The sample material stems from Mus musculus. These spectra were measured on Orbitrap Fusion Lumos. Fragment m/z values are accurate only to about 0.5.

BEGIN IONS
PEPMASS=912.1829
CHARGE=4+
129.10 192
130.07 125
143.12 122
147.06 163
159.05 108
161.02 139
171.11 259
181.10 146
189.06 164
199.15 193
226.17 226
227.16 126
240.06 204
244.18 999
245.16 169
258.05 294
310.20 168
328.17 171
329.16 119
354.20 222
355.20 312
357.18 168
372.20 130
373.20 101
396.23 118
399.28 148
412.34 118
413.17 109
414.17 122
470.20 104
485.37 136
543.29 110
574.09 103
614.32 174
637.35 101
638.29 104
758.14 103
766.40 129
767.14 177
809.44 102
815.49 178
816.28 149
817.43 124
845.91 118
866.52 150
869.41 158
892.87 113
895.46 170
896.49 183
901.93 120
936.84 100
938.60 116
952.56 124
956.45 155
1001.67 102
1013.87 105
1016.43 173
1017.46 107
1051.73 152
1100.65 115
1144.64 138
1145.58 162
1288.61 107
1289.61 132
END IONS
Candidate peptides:
1) TSSVVEEHFQGSASPTEAATPAAGDRS[+79.9663]PALEIQPK 0.98
PTMs: phosphorylation on S27
Molecular formula: C152H242N43O59P
Calculated monoisotopic mass: 3644.6996 Da
Error: +0.8 ppm
Intensity explained: 47%
Source protein: Zinc finger ZZ-type and EF-hand domain-containing protein 1 (Zzef1, Q5SSH7)
Position in protein: 1462-1496
Measured neutral mass: 3644.702 Da
Marked peaks: y1 147.06, y2 244.18, y3 372.20, y4 485.37, y5 614.32, y8 895.46, y15(2+) 815.49, y17(2+) 901.93, y18(2+) 936.84, y19(2+) 1001.67, y21(2+) 1100.65, b2 189.06, b8 869.41, b9 1016.43, b12 1288.61, y1-18 129.10, y2-18 226.17, y3-18 354.20, y3-17 355.20, y19-98(2+) 952.56, b3-18 258.05, b4-18 357.18, a2 161.02, b9+i 1017.46